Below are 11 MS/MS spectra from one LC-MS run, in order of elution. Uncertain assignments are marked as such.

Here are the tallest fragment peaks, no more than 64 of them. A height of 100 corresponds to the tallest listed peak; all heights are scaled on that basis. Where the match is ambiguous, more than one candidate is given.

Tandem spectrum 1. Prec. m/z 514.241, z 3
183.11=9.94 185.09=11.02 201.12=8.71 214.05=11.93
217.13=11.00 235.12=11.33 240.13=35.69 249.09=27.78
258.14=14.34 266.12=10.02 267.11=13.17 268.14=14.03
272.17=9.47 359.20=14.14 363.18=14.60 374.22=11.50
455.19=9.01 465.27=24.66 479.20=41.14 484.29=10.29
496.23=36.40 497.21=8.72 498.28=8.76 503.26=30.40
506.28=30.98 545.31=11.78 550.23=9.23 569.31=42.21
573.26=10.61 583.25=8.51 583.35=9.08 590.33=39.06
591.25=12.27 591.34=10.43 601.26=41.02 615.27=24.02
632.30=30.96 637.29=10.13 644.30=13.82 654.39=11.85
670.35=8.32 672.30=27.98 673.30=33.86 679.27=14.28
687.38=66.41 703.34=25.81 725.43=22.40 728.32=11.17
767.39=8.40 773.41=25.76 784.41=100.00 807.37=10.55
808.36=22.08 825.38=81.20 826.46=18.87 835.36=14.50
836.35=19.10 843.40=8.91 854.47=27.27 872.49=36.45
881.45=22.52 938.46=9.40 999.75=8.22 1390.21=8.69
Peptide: EARDEAYAEEQAR with an M+3 precursor
Confidence in the match: very strong, 99%
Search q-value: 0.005 | Protein match: Cilia- and flagella-associated protein 45 (LMXM_10_1150, E9ANC5) | Residues: 285-297 | Measured neutral mass: 1539.701 Da (M+3 peak) | Residues whose order the peaks leave open: E1-R3, D4-E5, Q11-R13
Identified fragments:
| m/z | ion |
|---|---|
| 374.22 | y3 |
| 455.19 | b4-NH3 |
| 503.26 | y4 |
| 583.25 | b5-H2O |
| 591.25 | y10²⁺ |
| 601.26 | b5 |
| 615.27 | y5-NH3 |
| 632.30 | y5 |
| 644.30 | a6 |
| 672.30 | b6 |
| 673.30 | b12-H2O²⁺ |
| 703.34 | y6 |
| 807.37 | a7 |
| 808.36 | a7 isotope |
| 835.36 | b7 |

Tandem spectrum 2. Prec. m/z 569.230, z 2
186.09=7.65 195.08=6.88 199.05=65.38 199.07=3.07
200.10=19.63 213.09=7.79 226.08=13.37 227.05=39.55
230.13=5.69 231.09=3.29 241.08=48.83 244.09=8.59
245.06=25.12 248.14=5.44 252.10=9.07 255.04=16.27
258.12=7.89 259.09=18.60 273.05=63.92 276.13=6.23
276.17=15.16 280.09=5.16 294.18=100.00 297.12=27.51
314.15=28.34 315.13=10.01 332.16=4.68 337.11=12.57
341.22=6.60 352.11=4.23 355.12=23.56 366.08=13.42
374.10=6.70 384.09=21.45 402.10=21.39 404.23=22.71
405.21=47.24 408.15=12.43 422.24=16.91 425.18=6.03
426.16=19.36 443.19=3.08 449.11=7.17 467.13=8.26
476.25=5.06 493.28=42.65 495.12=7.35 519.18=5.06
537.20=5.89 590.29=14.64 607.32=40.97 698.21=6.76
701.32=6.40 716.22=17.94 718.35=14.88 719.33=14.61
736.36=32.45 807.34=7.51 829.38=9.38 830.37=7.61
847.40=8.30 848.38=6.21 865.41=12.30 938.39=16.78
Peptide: C[Pyro-carbamidomethyl]EEENAQFK
Confidence in the match: moderate, 75%
Alternative assignments: something else - very weak, 25%
Measured neutral mass: 1136.445 Da
Identified fragments:
| m/z | ion |
|---|---|
| 186.09 | NA internal |
| 200.10 | AQ internal |
| 226.08 | EN-H2O internal |
| 241.08 | EE-H2O internal |
| 244.09 | EN internal |
| 245.06 | a2 |
| 248.14 | QF-CO internal |
| 255.04 | b2-H2O |
| 259.09 | EE internal |
| 273.05 | b2 |
| 276.13 | QF internal |
| 276.17 | y2-H2O |
| 294.18 | y2 |
| 297.12 | ENA-H2O internal |
| 314.15 | NAQ internal |
| 315.13 | ENA internal |
| 374.10 | a3 |
| 384.09 | b3-H2O |
| 402.10 | b3 |
| 404.23 | y3-H2O |
| 405.21 | y3-NH3 |
| 422.24 | y3 |
| 443.19 | ENAQ internal |
| 476.25 | y4-NH3 |
| 493.28 | y4 |
| 590.29 | y5-NH3 |
| 607.32 | y5 |
| 698.21 | b6-H2O |
| 716.22 | b6 |
| 718.35 | y6-H2O |
| 719.33 | y6-NH3 |
| 736.36 | y6 |
| 847.40 | y7-H2O |
| 848.38 | y7-NH3 |
| 865.41 | y7 |

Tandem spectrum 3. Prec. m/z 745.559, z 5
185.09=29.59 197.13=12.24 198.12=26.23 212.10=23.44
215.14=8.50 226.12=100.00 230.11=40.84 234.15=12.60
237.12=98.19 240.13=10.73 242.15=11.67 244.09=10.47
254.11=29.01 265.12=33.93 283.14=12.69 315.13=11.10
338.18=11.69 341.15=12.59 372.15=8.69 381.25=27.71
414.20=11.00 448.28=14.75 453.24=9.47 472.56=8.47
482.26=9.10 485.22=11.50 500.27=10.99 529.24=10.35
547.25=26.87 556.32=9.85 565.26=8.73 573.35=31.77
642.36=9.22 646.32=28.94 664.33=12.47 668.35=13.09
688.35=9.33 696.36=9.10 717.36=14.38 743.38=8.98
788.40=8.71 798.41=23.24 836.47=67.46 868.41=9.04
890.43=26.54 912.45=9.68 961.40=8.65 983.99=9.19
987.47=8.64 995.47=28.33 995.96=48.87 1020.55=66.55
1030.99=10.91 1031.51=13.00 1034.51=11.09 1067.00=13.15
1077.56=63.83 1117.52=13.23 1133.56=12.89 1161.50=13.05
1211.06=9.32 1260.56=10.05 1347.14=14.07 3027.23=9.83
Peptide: TYAGTAVAAPQPSSSTTAAPIHAFHAC[Carbamidomethyl]HC[Carbamidomethyl]ADELRR with an M+1 precursor
Confidence in the match: weak, 60%
Alternative assignments: something else - weak, 40%
Measured neutral mass: 3722.759 Da (M+1 peak)
Identified fragments:
| m/z | ion |
|---|---|
| 212.10 | AGT-H2O internal |
| 230.11 | AGT internal |
| 237.12 | a2 |
| 240.13 | AAP internal |
| 242.15 | AVA internal |
| 265.12 | b2 |
| 547.25 | b6-H2O |
| 556.32 | y4-NH3 |
| 565.26 | b6 |
| 573.35 | y4 |
| 646.32 | b7-H2O |
| 664.33 | b7 |
| 717.36 | b8-H2O |
| 788.40 | b9-H2O |
| 995.47 | y16²⁺ |
| 995.96 | y16²⁺ isotope |
| 1030.99 | y17²⁺ |
| 1031.51 | b11 |
| 1211.06 | y21²⁺ |

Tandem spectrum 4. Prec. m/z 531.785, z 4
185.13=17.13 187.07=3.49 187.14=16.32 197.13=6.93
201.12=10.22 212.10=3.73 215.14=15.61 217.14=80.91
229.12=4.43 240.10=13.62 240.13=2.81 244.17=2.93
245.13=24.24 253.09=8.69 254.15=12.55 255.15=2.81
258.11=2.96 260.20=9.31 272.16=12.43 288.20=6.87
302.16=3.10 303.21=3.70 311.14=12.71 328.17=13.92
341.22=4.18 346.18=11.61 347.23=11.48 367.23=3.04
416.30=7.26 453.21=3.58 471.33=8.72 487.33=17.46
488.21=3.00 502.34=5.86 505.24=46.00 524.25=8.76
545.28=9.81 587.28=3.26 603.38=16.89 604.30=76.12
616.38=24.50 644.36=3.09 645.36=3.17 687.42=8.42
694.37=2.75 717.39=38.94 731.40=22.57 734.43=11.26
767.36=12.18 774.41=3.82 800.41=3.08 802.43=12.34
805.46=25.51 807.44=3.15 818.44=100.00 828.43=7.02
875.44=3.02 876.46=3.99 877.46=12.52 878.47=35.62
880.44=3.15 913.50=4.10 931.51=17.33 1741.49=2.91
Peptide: SLHDAIQKADLEDAEALKR with an M+1 precursor
Confidence in the match: strong, 90%
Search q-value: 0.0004 | Protein match: Paraflagellar rod protein 2C (LMXM_16_1430, E9AQV6) | Residues: 368-386 | Measured neutral mass: 2123.111 Da (M+1 peak) | Residues whose order the peaks leave open: S1-L2, H3-D4, I6-E12, K18-R19
Identified fragments:
| m/z | ion |
|---|---|
| 201.12 | b2 |
| 244.17 | y4²⁺ |
| 303.21 | y2 |
| 416.30 | y3 |
| 453.21 | b4 |
| 487.33 | y4 |
| 524.25 | b5 |
| 616.38 | y5 |
| 687.42 | y6 |
| 802.43 | y7 |
| 876.46 | b8-NH3 |
| 877.46 | b8-NH3 isotope |

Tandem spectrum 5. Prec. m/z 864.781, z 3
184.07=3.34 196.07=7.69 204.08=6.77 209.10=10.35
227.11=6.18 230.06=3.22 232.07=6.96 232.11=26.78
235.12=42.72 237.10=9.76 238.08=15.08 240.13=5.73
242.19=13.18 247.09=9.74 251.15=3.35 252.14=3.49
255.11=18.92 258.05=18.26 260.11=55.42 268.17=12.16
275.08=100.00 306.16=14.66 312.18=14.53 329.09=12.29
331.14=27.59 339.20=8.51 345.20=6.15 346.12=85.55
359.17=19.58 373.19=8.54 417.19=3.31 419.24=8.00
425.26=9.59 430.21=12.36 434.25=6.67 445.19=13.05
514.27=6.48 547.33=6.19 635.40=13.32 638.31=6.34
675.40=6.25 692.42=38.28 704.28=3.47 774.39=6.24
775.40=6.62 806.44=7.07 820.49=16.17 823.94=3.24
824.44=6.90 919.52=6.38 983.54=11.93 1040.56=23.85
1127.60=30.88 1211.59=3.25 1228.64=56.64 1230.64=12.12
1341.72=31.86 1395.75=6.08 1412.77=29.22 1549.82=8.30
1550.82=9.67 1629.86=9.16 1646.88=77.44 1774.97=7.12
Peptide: NC[Carbamidomethyl]AVC[Carbamidomethyl]VIKPHAITSGYQGPILHR with an M+1 precursor
Confidence in the match: very strong, 99%
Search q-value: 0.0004 | Protein match: Nucleoside diphosphate kinase (LMXM_34_3870, E9B6R5) | Residues: 197-219 | Measured neutral mass: 2591.321 Da (M+1 peak) | Residues whose order the peaks leave open: N1-C2, C5-V6, P19-I20, H22-R23
Identified fragments:
| m/z | ion |
|---|---|
| 204.08 | C[Carbamidomethyl]A-CO internal |
| 209.10 | HA internal |
| 232.07 | C[Carbamidomethyl]A internal |
| 232.11 | VC[Carbamidomethyl]-CO internal |
| 235.12 | PH internal |
| 242.19 | IK internal |
| 247.09 | a2 |
| 251.15 | LH internal |
| 258.05 | b2-NH3 |
| 260.11 | VC[Carbamidomethyl] internal |
| 268.17 | GPI internal |
| 275.08 | b2 |
| 306.16 | PHA internal |
| 312.18 | y2 |
| 329.09 | b3-NH3 |
| 331.14 | C[Carbamidomethyl]AV internal |
| 346.12 | b3 |
| 359.17 | VC[Carbamidomethyl]V internal |
| 373.19 | C[Carbamidomethyl]VI internal |
| 417.19 | a4 |
| 419.24 | PHAI internal |
| 425.26 | y3 |
| 430.21 | AVC[Carbamidomethyl]V internal |
| 434.25 | KPHA internal |
| 445.19 | b4 |
| 635.40 | y5 |
| 675.40 | y6-NH3 |
| 692.42 | y6 |
| 704.28 | b6 |
| 820.49 | y7 |
| 823.94 | y15²⁺ |
| 824.44 | y15²⁺ isotope |
| 983.54 | y8 |
| 1040.56 | y9 |
| 1127.60 | y10 |
| 1228.64 | y11 |
| 1230.64 | y22-NH3²⁺ |
| 1341.72 | y12 |
| 1412.77 | y13 |
| 1549.82 | y14 |
| 1550.82 | y14 isotope |
| 1629.86 | y15-NH3 |
| 1646.88 | y15 |
| 1774.97 | y16 |

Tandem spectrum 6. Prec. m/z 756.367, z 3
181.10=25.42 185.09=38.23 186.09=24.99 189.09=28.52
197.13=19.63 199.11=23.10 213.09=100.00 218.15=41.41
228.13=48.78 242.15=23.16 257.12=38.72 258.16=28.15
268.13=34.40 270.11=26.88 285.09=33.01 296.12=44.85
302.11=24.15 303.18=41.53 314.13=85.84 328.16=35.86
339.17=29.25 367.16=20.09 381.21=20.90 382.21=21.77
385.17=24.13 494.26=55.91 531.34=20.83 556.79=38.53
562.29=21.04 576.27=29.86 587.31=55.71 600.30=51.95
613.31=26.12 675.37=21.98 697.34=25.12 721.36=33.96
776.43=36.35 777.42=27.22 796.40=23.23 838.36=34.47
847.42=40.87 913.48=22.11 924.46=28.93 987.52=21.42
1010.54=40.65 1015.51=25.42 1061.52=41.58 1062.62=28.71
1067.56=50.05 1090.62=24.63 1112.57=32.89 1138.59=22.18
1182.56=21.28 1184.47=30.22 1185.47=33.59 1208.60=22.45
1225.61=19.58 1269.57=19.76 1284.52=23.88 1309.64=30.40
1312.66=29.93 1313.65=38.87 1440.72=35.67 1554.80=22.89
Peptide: STPDTAPTSVTFHQVMNAYAK with an M+1 precursor
Confidence in the match: very strong, 99%
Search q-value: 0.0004 | Protein match: Kinetoplast polyadenylation/uridylation factor 1 (LMXM_18_0010, E9ARD8) | Residues: 731-751 | Measured neutral mass: 2266.079 Da (M+1 peak) | Residues whose order the peaks leave open: S1-T2, P3-A6, P7-V10, M16-A18, A20-K21
Identified fragments:
| m/z | ion |
|---|---|
| 189.09 | b2 |
| 218.15 | y2 |
| 268.13 | b3-H2O |
| 381.21 | y3 |
| 697.34 | y6 |
| 796.40 | y7 |
| 847.42 | y15²⁺ |
| 924.46 | y8 |
| 1061.52 | y9 |
| 1208.60 | y10 |
| 1309.64 | y11 |

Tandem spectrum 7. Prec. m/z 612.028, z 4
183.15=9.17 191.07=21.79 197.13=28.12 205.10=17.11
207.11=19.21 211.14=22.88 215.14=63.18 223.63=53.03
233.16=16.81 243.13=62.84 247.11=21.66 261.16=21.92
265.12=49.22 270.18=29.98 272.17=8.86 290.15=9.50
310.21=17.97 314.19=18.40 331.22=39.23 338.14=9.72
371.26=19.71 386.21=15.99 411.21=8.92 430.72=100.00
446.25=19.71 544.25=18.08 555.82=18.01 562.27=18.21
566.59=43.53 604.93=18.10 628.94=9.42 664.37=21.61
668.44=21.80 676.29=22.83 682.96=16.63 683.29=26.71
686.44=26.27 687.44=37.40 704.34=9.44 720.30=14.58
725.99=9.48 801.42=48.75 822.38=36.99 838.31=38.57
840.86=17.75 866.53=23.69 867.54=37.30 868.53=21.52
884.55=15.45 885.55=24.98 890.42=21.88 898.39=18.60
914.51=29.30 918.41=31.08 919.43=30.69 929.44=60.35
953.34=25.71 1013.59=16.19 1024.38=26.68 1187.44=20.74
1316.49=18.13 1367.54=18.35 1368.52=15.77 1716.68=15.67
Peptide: GVLEYAN[Deamidated]GC[Carbamidomethyl]RYEGDWLDDRR
Confidence in the match: moderate, 70%
Alternative assignments: something else - very weak, 30%
Measured neutral mass: 2444.083 Da
Identified fragments:
| m/z | ion |
|---|---|
| 223.63 | y3²⁺ |
| 270.18 | b3 |
| 314.19 | y2-NH3 |
| 331.22 | y2 |
| 430.72 | y6²⁺ |
| 446.25 | y3 |
| 544.25 | y4-NH3 |
| 566.59 | y13³⁺ |
| 604.93 | y14³⁺ |
| 682.96 | y16³⁺ |
| 840.86 | y13-NH3²⁺ |

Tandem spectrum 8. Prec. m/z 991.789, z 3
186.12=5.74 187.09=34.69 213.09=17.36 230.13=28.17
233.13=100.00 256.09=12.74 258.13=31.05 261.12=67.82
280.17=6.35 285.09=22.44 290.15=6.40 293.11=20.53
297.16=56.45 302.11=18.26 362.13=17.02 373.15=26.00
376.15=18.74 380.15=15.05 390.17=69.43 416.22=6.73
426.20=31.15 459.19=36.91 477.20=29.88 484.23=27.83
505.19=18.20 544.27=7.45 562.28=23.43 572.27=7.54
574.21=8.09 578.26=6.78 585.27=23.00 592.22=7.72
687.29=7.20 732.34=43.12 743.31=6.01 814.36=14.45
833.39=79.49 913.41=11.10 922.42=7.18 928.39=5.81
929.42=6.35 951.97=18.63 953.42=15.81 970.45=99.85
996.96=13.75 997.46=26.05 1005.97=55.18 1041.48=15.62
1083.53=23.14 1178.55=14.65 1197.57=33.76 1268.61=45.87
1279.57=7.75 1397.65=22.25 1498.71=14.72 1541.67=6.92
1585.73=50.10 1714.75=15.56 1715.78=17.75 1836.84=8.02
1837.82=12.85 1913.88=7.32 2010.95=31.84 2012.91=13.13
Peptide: AWDPYESLPAQESTEANIHTFTGHDR with an M+1 precursor
Confidence in the match: very strong, 99%
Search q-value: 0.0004 | Protein match: Flagellar attachment zone protein 1 conserved domain-containing protein (LMXM_21_1240, E9AVA8) | Residues: 241-266 | Measured neutral mass: 2972.345 Da (M+1 peak) | Residues whose order the peaks leave open: A1-W2, P4-L8, A10-E12, G23-H24, D25-R26
Identified fragments:
| m/z | ion |
|---|---|
| 213.09 | DP internal |
| 230.13 | a2 |
| 233.13 | PY-CO internal |
| 258.13 | b2 |
| 261.12 | PY internal |
| 290.15 | y2 |
| 293.11 | YE internal |
| 297.16 | PAQ internal |
| 302.11 | WD internal |
| 362.13 | YES-H2O internal |
| 373.15 | b3 |
| 376.15 | DPY internal |
| 380.15 | YES internal |
| 390.17 | PYE internal |
| 426.20 | PAQE internal |
| 477.20 | PYES internal |
| 484.23 | y4 |
| 505.19 | DPYE internal |
| 585.27 | y5 |
| 732.34 | y6 |
| 833.39 | y7 |
| 913.41 | y16-NH3²⁺ |
| 953.42 | y8-NH3 |
| 970.45 | y8 |
| 996.96 | y18-H2O²⁺ |
| 997.46 | y18-NH3²⁺ |
| 1005.97 | y18²⁺ |
| 1041.48 | b9-H2O |
| 1083.53 | y9 |
| 1197.57 | y10 |
| 1268.61 | y11 |
| 1397.65 | y12 |
| 1498.71 | y13 |
| 1585.73 | y14 |
| 1913.88 | y17 |
| 2010.95 | y18 |

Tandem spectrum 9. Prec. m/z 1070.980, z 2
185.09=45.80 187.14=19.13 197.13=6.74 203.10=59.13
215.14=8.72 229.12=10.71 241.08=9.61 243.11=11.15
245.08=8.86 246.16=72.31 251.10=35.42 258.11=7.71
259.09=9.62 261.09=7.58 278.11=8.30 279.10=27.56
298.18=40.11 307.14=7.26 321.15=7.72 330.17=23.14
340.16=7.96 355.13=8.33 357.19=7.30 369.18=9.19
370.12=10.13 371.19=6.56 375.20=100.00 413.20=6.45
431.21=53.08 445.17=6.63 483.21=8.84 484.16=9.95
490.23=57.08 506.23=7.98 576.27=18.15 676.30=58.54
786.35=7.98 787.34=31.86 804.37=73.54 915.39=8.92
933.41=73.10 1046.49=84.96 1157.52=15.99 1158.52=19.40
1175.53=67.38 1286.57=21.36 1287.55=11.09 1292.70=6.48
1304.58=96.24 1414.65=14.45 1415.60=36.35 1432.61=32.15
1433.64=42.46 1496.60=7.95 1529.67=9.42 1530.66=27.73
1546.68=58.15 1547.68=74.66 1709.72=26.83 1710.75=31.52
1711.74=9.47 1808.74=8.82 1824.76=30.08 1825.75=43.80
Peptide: TTLDYNQEELEQWDEAR with an M+1 precursor
Confidence in the match: very strong, 99%
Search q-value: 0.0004 | Protein match: Coiled-coil domain-containing protein 39 (LMXM_30_0230, E9B1H3) | Residues: 132-148 | Measured neutral mass: 2139.945 Da (M+1 peak) | Residues whose order the peaks leave open: N6-Q7, A16-R17
Identified fragments:
| m/z | ion |
|---|---|
| 185.09 | b2-H2O |
| 187.14 | TL-CO internal |
| 197.13 | TL-H2O internal |
| 203.10 | b2 |
| 215.14 | TL internal |
| 229.12 | LD internal |
| 241.08 | EE-H2O internal |
| 243.11 | NQ internal |
| 245.08 | DE internal |
| 246.16 | y2 |
| 251.10 | DY-CO internal |
| 258.11 | QE internal |
| 259.09 | EE internal |
| 278.11 | YN internal |
| 279.10 | DY internal |
| 298.18 | b3-H2O |
| 330.17 | TLD internal |
| 357.19 | y3-H2O |
| 371.19 | LEQ internal |
| 375.20 | y3 |
| 413.20 | b4-H2O |
| 431.21 | b4 |
| 490.23 | y4 |
| 576.27 | b5-H2O |
| 676.30 | y5 |
| 786.35 | y6-H2O |
| 787.34 | y6-NH3 |
| 804.37 | y6 |
| 915.39 | y7-H2O |
| 933.41 | y7 |
| 1046.49 | y8 |
| 1157.52 | y9-H2O |
| 1158.52 | y9-H2O isotope |
| 1175.53 | y9 |
| 1286.57 | y10-H2O |
| 1287.55 | y10-NH3 |
| 1304.58 | y10 |
| 1415.60 | y11-NH3 |
| 1546.68 | y12 |
| 1547.68 | y12 isotope |
| 1824.76 | y14 |

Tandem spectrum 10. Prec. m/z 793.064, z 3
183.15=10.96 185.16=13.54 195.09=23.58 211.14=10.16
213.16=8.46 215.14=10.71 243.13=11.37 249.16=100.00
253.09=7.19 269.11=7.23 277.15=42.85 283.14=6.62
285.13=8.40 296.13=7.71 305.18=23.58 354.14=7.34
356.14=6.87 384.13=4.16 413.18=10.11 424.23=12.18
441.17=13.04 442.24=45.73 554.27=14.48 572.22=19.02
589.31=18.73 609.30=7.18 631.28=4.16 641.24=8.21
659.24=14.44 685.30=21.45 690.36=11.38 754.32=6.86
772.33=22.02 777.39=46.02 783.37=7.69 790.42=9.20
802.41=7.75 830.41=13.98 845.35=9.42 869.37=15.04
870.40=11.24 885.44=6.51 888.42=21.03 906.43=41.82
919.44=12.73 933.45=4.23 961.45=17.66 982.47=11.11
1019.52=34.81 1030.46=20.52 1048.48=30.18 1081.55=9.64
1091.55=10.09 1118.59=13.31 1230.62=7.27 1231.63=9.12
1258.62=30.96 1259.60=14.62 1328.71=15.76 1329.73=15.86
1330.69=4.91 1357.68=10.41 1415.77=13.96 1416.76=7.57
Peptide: YLLSTDHMSPLVLESTFHGTK with an M+1 precursor
Confidence in the match: strong, 90%
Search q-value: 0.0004 | Protein match: Uncharacterized protein (LMXM_13_0850, E9APA9) | Residues: 385-405 | Measured neutral mass: 2376.170 Da (M+1 peak) | Residues whose order the peaks leave open: Y1-L2, L3-H7, P10-L11, G19-K21
Identified fragments:
| m/z | ion |
|---|---|
| 183.15 | PL-CO internal |
| 185.16 | LV-CO internal |
| 195.09 | HG internal |
| 211.14 | PL internal |
| 213.16 | LV internal |
| 215.14 | LE-CO internal |
| 243.13 | LE internal |
| 249.16 | a2 |
| 253.09 | DH internal |
| 269.11 | HM internal |
| 277.15 | b2 |
| 285.13 | FH internal |
| 296.13 | HGT internal |
| 305.18 | y3 |
| 354.14 | TDH internal |
| 356.14 | HMS internal |
| 384.13 | DHM internal |
| 424.23 | y4-H2O |
| 441.17 | STDH internal |
| 442.24 | y4 |
| 589.31 | y5 |
| 690.36 | y6 |
| 777.39 | y7 |
| 802.41 | a7 |
| 830.41 | b7 |
| 885.44 | b16-H2O²⁺ |
| 888.42 | y8-H2O |
| 906.43 | y8 |
| 933.45 | a8 |
| 961.45 | b8 |
| 1019.52 | y9 |
| 1030.46 | b9-H2O |
| 1048.48 | b9 |
| 1118.59 | y10 |
| 1230.62 | a11 |
| 1231.63 | a11 isotope |
| 1258.62 | b11 |
| 1328.71 | y12 |
| 1329.73 | y12 isotope |
| 1357.68 | b12 |
| 1415.77 | y13 |

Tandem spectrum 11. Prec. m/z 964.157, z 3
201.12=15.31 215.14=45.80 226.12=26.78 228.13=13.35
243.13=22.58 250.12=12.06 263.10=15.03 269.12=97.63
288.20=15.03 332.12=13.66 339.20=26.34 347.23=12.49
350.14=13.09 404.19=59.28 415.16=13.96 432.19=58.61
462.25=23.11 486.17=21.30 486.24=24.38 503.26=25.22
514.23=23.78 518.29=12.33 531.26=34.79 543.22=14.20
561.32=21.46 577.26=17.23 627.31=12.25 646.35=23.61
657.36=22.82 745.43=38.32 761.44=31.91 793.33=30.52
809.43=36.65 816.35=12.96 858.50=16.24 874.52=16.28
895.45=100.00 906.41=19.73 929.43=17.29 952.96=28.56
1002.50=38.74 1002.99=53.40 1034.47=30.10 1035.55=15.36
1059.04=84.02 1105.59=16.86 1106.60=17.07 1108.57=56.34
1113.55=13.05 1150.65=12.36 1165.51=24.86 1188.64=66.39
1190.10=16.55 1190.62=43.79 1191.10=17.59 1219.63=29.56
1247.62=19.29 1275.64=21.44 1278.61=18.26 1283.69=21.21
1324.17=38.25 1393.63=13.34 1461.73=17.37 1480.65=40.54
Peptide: EGTDTSQGKPQLISN[Deamidated]INAC[Carbamidomethyl]ISIVDTVK with an M+1 precursor
Confidence in the match: weak, 55%
Alternative assignments: EGTDTSQ[Deamidated]GKPQLISNINAC[Carbamidomethyl]ISIVDTVK with an M+1 precursor - very weak, 10%; EGTDTSQGKPQ[Deamidated]LISNINAC[Carbamidomethyl]ISIVDTVK with an M+1 precursor - very weak, 10%; EGTDTSQGKPQLISNINAC[Carbamidomethyl]ISIVDTVK with an M+2 precursor - very weak, 5%; something else - very weak, 20%
Protein match: T-complex protein 1 subunit eta (LMXM_34_3860, E9B6R4) | Residues: 11-37 | Measured neutral mass: 2889.449 Da (M+1 peak)
Identified fragments (best match):
| m/z | ion |
|---|---|
| 347.23 | y3 |
| 462.25 | y4 |
| 561.32 | y5 |
| 761.44 | y7 |
| 874.52 | y8 |
| 1105.59 | y10 |
| 1106.60 | y10 isotope |
| 1219.63 | y11 |
Likely co-fragmented peptide: IEPGNYVLVDGDRGTDC[Carbamidomethyl]GLLVQTIER, charge 3, m/z 963.82; its peaks: b2 243.13, y4 518.29, y5 646.35, y7 858.50, y10 1188.64, y13 1461.73

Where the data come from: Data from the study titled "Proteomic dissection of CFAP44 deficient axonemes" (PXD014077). Sample organism: Leishmania mexicana MHOM/GT/2001/U1103. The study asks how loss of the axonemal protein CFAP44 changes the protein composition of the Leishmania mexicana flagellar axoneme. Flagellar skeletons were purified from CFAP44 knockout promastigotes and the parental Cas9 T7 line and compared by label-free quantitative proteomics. Promastigotes extracted with 1% octylglucoside, then 1M NaCl; flagellar skeletons purified by sucrose gradient centrifugation; FASP tryptic digestion; LC-MS/MS on Q Exactive; label-free quantitation (SINQ). Recorded for this sample: strain: MHOM/GT/2001/U1103 Cas9 T7; material: flagellar skeletons (axonemes) of promastigotes; genotype: parental (Cas9 T7); extract: detergent- and salt-insoluble flagellar skeleton fraction. The sample was digested using trypsin. Acquisition details: instrument Q Exactive, fragmentation HCD.